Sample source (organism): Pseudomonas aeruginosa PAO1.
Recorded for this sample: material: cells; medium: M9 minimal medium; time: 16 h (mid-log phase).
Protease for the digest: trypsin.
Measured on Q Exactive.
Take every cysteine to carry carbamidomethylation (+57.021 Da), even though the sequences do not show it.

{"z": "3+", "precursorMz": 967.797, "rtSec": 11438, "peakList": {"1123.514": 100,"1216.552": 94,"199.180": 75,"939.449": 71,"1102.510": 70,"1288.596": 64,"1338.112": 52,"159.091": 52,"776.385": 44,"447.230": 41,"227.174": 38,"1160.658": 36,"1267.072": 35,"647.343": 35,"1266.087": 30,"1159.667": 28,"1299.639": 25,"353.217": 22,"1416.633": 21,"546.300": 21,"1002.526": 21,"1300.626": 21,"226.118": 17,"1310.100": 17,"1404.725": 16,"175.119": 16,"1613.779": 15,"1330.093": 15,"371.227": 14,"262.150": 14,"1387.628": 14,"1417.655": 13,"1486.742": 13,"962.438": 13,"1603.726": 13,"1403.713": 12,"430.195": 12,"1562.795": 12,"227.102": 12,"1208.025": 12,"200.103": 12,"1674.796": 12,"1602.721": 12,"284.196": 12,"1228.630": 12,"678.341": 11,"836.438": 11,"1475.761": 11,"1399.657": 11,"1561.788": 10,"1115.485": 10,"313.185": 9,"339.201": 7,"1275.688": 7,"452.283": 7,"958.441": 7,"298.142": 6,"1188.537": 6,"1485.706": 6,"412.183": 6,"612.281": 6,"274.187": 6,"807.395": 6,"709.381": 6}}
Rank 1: LLGSVGEPINPEAWQWYYETVGQSR + a sodium ion in place of a proton (+21.982 Da) (site open) (probable, 90%)
Protein match: Acetyl-coenzyme A synthetase 1 (acsA1, Q9I558)
Fragment annotation: 159.091 (imm W) | 175.119 (y1) | 199.180 (a2) | 227.102 (int(EP)) | 227.174 (b2) | 262.150 (y2) | 284.196 (b3) | 353.217 (b4-H2O) | 371.227 (b4) | 447.230 (y4) | 452.283 (b5-H2O) | 546.300 (y5) | 647.343 (y6) | 776.385 (y7) | 939.449 (y8) | 1102.510 (y9) | 1123.514 (y18(2+)) | 1208.025 (y20-NH3(2+)) | 1216.552 (y20(2+)) | 1228.630 (b12) | 1266.087 (y21(2+)) | 1288.596 (y10) | 1299.639 (b13) | 1338.112 (y23(2+)) | 1416.633 (y11) | 1485.706 (b14) | 1602.721 (y12) | 1603.726 (y12 13C) | 1613.779 (b15)